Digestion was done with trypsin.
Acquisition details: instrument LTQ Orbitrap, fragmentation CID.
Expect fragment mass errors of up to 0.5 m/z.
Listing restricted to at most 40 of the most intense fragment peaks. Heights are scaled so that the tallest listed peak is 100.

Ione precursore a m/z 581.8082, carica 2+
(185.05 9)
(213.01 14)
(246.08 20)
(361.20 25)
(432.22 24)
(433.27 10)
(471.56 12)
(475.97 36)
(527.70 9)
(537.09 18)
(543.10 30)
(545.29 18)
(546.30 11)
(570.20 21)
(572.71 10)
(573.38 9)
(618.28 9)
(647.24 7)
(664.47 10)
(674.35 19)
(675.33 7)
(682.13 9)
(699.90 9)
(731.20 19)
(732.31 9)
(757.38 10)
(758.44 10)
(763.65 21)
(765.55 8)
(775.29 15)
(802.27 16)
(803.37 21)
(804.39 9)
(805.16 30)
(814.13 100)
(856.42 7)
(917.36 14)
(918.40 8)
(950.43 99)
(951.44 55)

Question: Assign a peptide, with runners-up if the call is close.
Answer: IVFEELADAR
Match confidence: 99%
Competing matches: none

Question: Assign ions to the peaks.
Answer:
950.43,y8
951.44,y8 iso1
475.97,y8++
361.20,y3
432.22,y4
803.37,y7
246.08,y2
674.35,y6
545.29,y5
802.27,b7
917.36,b8
213.01,b2
572.71,prec-H2O++
433.27,y4 iso1
618.28,b5
185.05,a2
804.39,y7 iso1
918.40,b8 iso1
675.33,y6 iso1

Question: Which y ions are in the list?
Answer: y2, y3, y4, y5, y6, y7 and y8.

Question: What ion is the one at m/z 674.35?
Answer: For m/z 674.35, the assignment is y6: the last 6 residues (ELADAR), charge 1+.

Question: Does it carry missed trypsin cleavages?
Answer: None were missed.